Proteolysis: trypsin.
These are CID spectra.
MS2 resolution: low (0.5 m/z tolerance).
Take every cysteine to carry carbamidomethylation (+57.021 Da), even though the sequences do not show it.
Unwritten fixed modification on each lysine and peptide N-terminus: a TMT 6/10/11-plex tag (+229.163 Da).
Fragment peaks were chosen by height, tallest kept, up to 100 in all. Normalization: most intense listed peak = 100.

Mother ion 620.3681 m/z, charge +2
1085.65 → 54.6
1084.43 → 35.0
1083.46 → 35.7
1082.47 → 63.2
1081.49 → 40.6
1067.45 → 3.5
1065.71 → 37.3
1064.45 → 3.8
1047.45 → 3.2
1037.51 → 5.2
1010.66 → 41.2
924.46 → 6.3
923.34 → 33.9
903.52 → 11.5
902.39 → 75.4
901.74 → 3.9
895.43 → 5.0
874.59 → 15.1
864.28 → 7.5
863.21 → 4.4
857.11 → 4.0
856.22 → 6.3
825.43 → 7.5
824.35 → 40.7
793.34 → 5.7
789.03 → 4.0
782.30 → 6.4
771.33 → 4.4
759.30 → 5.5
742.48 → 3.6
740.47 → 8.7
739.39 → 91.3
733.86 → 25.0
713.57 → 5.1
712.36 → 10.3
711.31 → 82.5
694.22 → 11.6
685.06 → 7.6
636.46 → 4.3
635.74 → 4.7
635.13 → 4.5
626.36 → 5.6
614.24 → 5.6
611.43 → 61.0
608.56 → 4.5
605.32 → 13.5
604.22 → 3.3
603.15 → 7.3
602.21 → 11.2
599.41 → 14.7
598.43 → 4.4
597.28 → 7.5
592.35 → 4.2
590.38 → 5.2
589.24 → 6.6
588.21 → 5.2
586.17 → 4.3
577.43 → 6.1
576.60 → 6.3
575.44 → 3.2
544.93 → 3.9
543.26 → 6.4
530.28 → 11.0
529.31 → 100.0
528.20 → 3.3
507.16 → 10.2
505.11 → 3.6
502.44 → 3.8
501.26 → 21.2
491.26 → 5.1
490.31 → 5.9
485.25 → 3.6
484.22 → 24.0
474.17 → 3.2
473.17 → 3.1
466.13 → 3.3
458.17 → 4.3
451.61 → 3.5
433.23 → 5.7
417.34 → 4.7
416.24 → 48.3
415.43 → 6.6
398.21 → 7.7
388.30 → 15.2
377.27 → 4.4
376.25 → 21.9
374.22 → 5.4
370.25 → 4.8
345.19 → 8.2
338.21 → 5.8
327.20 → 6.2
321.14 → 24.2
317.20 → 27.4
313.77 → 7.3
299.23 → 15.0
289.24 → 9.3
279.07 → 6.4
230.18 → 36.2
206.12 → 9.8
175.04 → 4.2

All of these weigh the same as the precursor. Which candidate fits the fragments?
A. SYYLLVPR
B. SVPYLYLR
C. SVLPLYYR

C = SVLPLYYR.

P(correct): 0.99
Labelled peaks: 529.31: b3 | 739.39: b5 | 711.31: y5 | 902.39: b6 | 611.43: parent-H2O(2+) | 416.24: b2 | 824.35: y6 | 1065.71: b7 | 923.34: y7 | 317.20: b1 | 321.14: y2-NH3 | 484.22: y3-NH3 | 501.26: y3 or a3 | 388.30: a2 | 874.59: a6 | 694.22: y5-NH3 | 903.52: b6+i | 530.28: b3+i | 712.36: y5+i | 289.24: a1 | 740.47: b5+i | 398.21: b2-H2O | 597.28: y4-NH3 | 825.43: y6+i | 924.46: y7+i | 338.21: y2 | 626.36: b4 | 614.24: y4 | 417.34: b2+i | 175.04: y1 | 485.25: y3-NH3+i